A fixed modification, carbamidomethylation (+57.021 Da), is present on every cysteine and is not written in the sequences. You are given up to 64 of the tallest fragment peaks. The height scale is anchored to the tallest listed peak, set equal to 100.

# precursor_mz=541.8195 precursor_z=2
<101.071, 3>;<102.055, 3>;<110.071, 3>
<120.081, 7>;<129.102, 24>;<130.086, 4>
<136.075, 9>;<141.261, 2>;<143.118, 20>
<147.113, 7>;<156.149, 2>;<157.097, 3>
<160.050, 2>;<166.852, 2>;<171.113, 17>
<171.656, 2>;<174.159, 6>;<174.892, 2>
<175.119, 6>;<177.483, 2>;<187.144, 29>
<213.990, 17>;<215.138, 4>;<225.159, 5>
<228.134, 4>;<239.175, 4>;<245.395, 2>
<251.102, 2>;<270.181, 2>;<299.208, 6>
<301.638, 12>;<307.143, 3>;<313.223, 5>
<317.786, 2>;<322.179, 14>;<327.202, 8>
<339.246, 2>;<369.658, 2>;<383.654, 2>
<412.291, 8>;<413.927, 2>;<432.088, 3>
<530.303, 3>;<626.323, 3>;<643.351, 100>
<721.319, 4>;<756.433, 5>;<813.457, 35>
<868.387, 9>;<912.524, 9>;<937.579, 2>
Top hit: GIVGLP[Oxidation]GLQGR, probability 90%
PTMs: oxidation on P6; Matched intensity: 60%; Cleavages seen: 6 of 10; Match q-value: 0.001; Neutral mass: 1081.624 Da
Peak labels: 175.119 [y1]; 530.303 [y5]; 643.351 [y6]; 322.179 [y6++]; 756.433 [y7]; 813.457 [y8]; 912.524 [y9]; 171.113 [b2]; 270.181 [b3]; 327.202 [b4]; 626.323 [y6-NH3]; 143.118 [a2]; 299.208 [a4]; 129.102 [VG-CO internal]; 157.097 [VG internal]; 101.071 [immonium Q]

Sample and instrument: Species: Xenopus laevis. The sample: material: calvaria bone (frontoparietal); time: stage NF60 (metamorphic tadpole). For digestion, trypsin was used. Data were collected on Q Exactive HF-X. The software merged each recognised isotope cluster into one peak at charge 1.